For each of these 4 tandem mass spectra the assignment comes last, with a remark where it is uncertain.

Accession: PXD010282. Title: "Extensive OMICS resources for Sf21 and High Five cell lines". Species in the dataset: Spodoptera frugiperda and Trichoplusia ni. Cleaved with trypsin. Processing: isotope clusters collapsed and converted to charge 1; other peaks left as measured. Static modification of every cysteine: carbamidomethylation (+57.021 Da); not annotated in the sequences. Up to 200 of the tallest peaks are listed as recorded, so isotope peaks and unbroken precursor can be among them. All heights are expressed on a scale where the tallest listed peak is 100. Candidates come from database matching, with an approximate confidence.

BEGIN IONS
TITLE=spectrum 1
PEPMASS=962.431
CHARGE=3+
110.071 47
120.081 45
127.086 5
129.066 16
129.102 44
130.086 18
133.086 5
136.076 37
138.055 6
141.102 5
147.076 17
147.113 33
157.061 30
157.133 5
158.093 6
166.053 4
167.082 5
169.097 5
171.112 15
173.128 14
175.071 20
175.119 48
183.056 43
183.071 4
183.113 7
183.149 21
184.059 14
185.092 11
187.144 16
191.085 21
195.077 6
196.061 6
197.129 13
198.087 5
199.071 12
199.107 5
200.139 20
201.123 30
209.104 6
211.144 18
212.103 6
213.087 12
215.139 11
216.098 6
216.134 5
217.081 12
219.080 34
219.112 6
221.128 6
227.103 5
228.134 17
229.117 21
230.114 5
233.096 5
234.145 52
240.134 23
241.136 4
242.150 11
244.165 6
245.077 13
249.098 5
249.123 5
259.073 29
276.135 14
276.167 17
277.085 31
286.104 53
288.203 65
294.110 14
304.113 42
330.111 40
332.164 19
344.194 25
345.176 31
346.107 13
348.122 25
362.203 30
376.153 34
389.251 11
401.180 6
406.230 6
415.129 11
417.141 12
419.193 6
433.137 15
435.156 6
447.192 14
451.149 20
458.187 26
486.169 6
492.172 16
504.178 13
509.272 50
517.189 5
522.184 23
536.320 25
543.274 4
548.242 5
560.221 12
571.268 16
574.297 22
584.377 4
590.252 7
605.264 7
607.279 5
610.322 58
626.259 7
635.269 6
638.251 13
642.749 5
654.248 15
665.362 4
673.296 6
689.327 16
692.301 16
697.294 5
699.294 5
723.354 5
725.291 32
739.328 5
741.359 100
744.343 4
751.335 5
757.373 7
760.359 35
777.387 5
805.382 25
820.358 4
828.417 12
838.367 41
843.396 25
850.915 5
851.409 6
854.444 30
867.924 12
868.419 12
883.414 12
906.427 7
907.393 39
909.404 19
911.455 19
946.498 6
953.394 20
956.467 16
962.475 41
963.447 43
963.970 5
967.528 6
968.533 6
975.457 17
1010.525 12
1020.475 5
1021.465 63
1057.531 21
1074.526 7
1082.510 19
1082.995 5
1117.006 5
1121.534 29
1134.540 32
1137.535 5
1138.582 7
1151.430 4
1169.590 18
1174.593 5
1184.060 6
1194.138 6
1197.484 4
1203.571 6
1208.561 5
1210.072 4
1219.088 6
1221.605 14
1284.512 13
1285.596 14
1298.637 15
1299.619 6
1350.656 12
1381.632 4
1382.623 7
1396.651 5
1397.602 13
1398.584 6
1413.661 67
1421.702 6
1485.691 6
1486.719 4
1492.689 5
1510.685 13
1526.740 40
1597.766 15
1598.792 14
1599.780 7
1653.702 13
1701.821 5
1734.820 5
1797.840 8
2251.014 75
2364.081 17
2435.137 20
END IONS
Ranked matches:
  SSEM[+15.9949]ALSGDEQHAIDESDLIMTFQSK, very strong, 99%
Modified residues: oxidation on M4
Fragment assignments: 147.113 = y1 +K, 234.145 = y2 +S, 362.203 = y3 +Q, 509.272 = y4 +F, 610.322 = y5 +T, 741.359 = y6 +M, 854.444 = y7 +I, 967.528 = y8 +L, 1169.590 = y10 +SD, 1298.637 = y11 +E, 1413.661 = y12 +D, 1526.740 = y13 +I, 1597.766 = y14 +A, 867.924 = y15^2+ +H, 2251.014 = y20, 2435.137 = y22 +AL, 175.071 = b2 +SS, 304.113 = b3 +E, 451.149 = b4 +M[+15.9949], 522.184 = b5 +A, 635.269 = b6 +L, 129.102 = y1-H2O, 130.086 = y1-NH3, 216.134 = y2-H2O, 344.194 = y3-H2O, 345.176 = y3-NH3, 723.354 = y6-H2O, 1117.006 = y20-H2O^2+, 157.061 = b2-H2O, 286.104 = b3-H2O, 433.137 = b4-H2O, 458.187 = b5-CH4SO, 504.178 = b5-H2O, 571.268 = b6-CH4SO, 147.076 = a2, 607.279 = a6, 173.128 = internal LS-CO, 183.113 = internal LS-H2O, 191.085 = internal M[+15.9949]A-CO, 198.087 = internal QS-H2O, 199.071 = internal SE-H2O, 201.123 = internal LS, 209.104 = internal HA, 216.098 = internal QS, 217.081 = internal SE, 219.080 = internal M[+15.9949]A, 221.128 = internal TF-CO, 229.117 = internal ID, 233.096 = internal MT, 245.077 = internal DE, 249.123 = internal TF, 259.073 = internal EM[+15.9949]-H2O, 276.135 = internal FQ, 277.085 = internal EM[+15.9949], 330.111 = internal EM[+15.9949]A-H2O, 332.164 = internal M[+15.9949]AL, 348.122 = internal EM[+15.9949]A, 419.193 = internal M[+15.9949]ALS, 435.156 = internal SEM[+15.9949]A, 110.071 = imm H, 120.081 = imm F, 868.419 = y15^2+ isotope, 968.533 = y8 isotope

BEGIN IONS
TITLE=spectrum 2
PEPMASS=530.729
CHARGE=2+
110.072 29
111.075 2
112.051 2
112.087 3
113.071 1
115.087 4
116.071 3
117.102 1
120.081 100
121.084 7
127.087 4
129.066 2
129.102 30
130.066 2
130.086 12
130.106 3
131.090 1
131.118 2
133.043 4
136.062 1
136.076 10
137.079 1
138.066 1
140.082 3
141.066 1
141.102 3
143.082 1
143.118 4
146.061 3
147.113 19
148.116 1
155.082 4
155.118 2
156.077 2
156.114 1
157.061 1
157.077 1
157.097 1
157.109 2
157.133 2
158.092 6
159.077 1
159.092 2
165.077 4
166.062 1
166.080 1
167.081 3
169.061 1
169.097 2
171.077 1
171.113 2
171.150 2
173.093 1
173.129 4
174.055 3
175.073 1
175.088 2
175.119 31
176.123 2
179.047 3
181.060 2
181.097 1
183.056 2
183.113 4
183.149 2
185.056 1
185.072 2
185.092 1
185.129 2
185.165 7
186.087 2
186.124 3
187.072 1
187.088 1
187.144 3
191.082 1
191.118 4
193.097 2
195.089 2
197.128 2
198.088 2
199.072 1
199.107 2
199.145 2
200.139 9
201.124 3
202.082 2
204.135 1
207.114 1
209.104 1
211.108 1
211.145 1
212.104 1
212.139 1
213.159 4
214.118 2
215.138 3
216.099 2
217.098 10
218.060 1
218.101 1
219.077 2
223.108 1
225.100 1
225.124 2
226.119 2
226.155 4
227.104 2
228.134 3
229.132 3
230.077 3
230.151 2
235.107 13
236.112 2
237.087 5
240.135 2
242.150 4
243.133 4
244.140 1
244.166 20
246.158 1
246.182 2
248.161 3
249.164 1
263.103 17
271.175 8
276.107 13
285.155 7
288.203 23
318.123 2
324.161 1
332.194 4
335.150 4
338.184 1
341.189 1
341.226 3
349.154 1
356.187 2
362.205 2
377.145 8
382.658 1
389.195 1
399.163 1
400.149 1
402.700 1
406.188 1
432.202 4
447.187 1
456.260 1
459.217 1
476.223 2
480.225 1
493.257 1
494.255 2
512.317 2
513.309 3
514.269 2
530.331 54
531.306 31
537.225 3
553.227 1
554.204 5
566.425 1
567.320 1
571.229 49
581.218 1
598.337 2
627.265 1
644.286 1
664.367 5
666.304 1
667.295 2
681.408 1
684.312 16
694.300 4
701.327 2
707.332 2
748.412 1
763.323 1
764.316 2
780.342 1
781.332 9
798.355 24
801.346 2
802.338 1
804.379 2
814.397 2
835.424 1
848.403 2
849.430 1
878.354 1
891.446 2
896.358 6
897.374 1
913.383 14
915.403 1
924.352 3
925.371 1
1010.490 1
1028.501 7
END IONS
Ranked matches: unknown

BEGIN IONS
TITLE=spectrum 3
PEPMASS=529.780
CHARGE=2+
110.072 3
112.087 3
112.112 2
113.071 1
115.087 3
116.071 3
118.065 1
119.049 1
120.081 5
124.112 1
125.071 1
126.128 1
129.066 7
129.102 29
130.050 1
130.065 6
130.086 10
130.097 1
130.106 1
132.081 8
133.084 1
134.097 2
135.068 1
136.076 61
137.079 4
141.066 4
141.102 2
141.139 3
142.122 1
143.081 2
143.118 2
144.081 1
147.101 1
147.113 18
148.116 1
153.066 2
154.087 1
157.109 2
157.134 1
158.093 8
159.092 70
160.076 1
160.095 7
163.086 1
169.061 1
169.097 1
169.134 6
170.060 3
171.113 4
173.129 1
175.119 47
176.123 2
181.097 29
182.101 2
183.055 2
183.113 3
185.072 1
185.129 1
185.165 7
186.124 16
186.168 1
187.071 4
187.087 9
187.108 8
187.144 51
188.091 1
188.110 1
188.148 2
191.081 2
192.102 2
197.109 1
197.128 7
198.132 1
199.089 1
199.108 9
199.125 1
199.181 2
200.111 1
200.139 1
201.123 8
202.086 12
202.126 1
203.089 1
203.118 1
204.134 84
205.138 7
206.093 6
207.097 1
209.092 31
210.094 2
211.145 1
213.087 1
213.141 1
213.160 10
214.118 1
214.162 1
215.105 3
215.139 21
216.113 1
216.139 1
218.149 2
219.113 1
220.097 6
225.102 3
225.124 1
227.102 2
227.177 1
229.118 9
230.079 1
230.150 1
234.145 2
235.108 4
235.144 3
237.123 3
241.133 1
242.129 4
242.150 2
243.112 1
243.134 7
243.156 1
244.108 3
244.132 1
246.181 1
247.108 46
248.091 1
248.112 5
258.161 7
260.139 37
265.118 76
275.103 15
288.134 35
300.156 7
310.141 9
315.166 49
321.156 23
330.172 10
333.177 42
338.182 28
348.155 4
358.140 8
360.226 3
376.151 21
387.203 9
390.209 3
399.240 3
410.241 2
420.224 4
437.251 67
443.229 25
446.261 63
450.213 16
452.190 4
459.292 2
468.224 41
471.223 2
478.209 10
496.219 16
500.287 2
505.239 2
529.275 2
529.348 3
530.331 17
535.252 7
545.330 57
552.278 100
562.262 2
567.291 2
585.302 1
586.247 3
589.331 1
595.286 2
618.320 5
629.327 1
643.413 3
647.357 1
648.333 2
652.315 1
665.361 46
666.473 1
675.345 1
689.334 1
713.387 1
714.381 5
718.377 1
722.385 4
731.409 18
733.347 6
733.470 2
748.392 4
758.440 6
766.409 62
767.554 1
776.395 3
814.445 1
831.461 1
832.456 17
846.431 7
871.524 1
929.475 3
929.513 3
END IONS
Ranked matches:
  EPTWVLEGK, very strong, 99%
Modified residues: none
Protein: RNA polymerase II transcriptional coactivator (LOC118265624, A0A2H1V6G4)
Fragment assignments: 147.113 = y1 +K, 204.134 = y2 +G, 333.177 = y3 +E, 446.261 = y4 +L, 545.330 = y5 +V, 731.409 = y6 +W, 832.456 = y7 +T, 929.513 = y8 +P, 227.102 = b2 +EP, 129.102 = y1-H2O, 130.086 = y1-NH3, 186.124 = y2-H2O, 187.108 = y2-NH3, 315.166 = y3-H2O, 714.381 = y6-NH3, 814.445 = y7-H2O, 209.092 = b2-H2O, 310.141 = b3-H2O, 496.219 = b4-H2O, 595.286 = b5-H2O, 199.108 = a2, 300.156 = a3, 387.203 = internal TWV, 399.240 = internal WVL, 500.287 = internal TWVL, 159.092 = imm W, 148.116 = y1 isotope, 160.095 = imm W isotope, 188.110 = y2-NH3 isotope, 200.111 = a2 isotope, 205.138 = y2 isotope, 210.094 = b2-H2O isotope

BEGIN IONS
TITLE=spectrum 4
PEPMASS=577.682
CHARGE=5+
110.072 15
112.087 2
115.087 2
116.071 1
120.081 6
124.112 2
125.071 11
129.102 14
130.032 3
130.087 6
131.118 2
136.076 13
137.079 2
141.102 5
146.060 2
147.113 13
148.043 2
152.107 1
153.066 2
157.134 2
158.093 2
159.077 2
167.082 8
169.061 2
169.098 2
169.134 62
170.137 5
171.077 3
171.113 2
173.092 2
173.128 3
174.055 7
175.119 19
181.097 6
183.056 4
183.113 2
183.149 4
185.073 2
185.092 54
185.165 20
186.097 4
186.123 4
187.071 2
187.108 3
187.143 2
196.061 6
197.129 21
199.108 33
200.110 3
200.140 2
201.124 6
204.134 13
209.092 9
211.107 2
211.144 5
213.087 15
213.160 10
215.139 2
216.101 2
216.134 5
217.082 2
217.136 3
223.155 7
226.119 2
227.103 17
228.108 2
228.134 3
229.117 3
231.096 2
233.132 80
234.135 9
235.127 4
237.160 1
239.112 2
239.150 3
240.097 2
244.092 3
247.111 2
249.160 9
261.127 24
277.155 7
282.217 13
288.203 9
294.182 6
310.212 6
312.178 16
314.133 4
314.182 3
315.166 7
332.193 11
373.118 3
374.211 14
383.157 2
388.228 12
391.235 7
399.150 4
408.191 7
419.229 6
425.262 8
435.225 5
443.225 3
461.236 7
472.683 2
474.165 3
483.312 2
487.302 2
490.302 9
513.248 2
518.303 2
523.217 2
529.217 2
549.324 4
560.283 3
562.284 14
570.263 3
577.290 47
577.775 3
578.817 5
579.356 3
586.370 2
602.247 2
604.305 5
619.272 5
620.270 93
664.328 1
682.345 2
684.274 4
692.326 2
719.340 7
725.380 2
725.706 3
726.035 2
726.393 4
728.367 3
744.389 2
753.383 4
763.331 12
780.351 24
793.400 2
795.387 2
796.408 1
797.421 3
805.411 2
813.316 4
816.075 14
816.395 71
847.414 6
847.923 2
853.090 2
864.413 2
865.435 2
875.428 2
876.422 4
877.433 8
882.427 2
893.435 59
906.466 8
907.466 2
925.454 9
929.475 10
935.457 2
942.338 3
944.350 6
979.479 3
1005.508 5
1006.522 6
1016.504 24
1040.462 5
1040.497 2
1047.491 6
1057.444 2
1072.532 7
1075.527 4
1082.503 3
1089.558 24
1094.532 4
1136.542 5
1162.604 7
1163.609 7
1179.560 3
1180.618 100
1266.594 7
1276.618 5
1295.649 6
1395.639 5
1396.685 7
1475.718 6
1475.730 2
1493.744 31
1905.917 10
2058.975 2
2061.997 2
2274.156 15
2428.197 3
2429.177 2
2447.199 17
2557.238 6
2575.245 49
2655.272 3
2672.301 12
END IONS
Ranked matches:
  DPPEGDVIRPDAEPTDVRPSHTDNVR, very strong, 99%
Modified residues: none
Protein: Ras-related protein Rab-11A (LOC118269787, A0A9R0EKF3)
Fragment assignments: 175.119 = y1 +R, 388.228 = y3 +NV, 604.305 = y5 +TD, 925.454 = y8 +PSH, 1180.618 = y10 +VR, 1295.649 = y11 +D, 1396.685 = y12 +T, 1493.744 = y13 +P, 847.414 = y15^2+ +AE, 1905.917 = y17 +PD, 2061.997 = y18 +R, 725.706 = y19^3+ +I, 2274.156 = y20 +V, 816.075 = y22^3+ +GD, 2575.245 = y23 +E, 2672.301 = y24 +P, 213.087 = b2 +DP, 979.479 = b9, 158.093 = y1-NH3, 1162.604 = y10-H2O, 1475.730 = y13-H2O, 2428.197 = y22-H2O, 2557.238 = y23-H2O, 2655.272 = y24-NH3, 185.092 = a2, 314.133 = internal PTD, 399.150 = internal PEGD, 110.072 = imm H, 112.087 = imm R-NH3, 186.097 = a2 isotope, 726.035 = y19^3+ isotope, 847.923 = y15^2+ isotope, 1163.609 = y10-H2O isotope